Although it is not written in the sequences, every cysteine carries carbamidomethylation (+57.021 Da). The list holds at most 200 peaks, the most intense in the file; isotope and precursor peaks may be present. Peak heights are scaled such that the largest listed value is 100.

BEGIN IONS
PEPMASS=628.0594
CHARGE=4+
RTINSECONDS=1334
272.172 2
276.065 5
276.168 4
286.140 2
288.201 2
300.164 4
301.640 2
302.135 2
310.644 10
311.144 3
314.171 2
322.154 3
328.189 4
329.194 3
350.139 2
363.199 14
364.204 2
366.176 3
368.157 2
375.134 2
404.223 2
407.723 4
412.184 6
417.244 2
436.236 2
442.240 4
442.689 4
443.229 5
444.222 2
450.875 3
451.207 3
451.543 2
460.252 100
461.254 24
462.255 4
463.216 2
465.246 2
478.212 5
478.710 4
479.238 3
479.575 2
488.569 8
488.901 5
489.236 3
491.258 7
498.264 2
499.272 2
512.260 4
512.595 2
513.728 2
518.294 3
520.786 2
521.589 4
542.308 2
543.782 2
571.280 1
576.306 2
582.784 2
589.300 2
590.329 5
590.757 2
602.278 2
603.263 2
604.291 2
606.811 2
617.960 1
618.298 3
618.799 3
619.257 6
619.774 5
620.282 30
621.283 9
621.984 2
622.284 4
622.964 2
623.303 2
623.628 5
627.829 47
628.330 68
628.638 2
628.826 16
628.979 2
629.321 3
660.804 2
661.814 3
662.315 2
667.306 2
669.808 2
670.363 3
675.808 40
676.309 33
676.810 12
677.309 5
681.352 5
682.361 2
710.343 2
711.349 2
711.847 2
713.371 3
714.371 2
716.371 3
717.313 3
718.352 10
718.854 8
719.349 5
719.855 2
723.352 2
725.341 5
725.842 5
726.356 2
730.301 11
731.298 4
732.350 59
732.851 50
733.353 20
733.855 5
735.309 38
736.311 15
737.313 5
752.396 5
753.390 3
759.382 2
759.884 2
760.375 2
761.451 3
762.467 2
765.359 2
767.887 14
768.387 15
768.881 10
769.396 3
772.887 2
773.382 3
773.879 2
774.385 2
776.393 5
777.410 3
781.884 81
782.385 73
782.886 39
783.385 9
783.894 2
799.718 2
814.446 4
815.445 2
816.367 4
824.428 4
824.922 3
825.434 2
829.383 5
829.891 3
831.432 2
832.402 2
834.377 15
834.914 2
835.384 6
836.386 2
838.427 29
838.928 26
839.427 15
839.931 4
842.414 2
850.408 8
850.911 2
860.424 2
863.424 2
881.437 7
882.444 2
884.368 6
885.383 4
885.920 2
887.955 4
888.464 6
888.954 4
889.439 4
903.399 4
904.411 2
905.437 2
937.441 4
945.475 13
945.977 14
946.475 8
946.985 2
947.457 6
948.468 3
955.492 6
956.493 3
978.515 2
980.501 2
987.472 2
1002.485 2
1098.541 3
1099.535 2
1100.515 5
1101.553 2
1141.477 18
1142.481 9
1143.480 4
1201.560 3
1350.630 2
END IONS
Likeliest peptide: LGEYLHEQQHDLVIVDCPSTR, very high
Molecular formula: C108H169N31O36S | Error: +0.7 ppm | Bonds covered: 12 of 20 | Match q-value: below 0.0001 | From protein: arsenite-transporting ATPase (MXAN_4294, Q1D4F4) | Position in protein: 122-142
Peaks accounted for: y4+ at 460.252, b13++ at 781.884, b13++ 13C at 782.385, b12++ at 732.350, b12++ 13C at 732.851, b11++ at 675.808, b13++ 13C2 at 782.886, y6+ at 735.309, b11++ 13C at 676.309, y5+ at 620.282, b14++ at 838.427, b14++ 13C at 838.928, y4+ 13C at 461.254, b12++ 13C2 at 733.353, b14++ 13C2 at 839.427, y6+ 13C at 736.311, y7+ at 834.377, y3+ at 363.199, b16++ 13C at 945.977, b16++ at 945.475, b11++ 13C2 at 676.810, y5++ at 310.644, y5+ 13C at 621.283, b13++ 13C3 at 783.385, b16++ 13C2 at 946.475, b12+++ at 488.569, y7+ 13C at 835.384, y8+ at 947.457, b15++ 13C at 888.464, internal-DC at 276.065, y4-NH3+ at 443.229, b11++ 13C3 at 677.309, b12+++ 13C at 488.901, b12++ 13C3 at 733.855, y6+ 13C2 at 737.313, b15++ at 887.955, b14++ 13C3 at 839.931, y2+ at 276.168, y7-H2O+ at 816.367, y4-H2O+ at 442.240, internal-DLV at 328.189, y5+ 13C2 at 622.284, b13+++ at 521.589, y4+ 13C2 at 462.255, b10++ 13C at 618.799, b12+++ 13C2 at 489.236, b11+++ 13C at 451.207, b11+++ at 450.875, b10++ at 618.298, y8+ 13C at 948.468, internal-HDL at 366.176, y5++ 13C at 311.144, internal-PST at 286.140, y5-NH3+ at 603.263, b4+ at 463.216, y5-H2O++ at 301.640, b16++ 13C3 at 946.985, b12-H2O++ at 723.352, internal-HDLV at 465.246, b5+ at 576.306, y6++ at 368.157, y3+ 13C at 364.204, internal-VDC at 375.134, b11+++ 13C2 at 451.543, y5-NH3++ at 302.135, y5-H2O+ at 602.278, y7+ 13C2 at 836.386

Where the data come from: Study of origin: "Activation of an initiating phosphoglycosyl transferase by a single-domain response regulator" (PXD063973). Sample source (organism): Myxococcus xanthus DK 1622. Conditions of this sample: strain: DK1622 background; material: cells. Peptides were generated by digestion with trypsin. Acquisition: HCD on Orbitrap Exploris 480.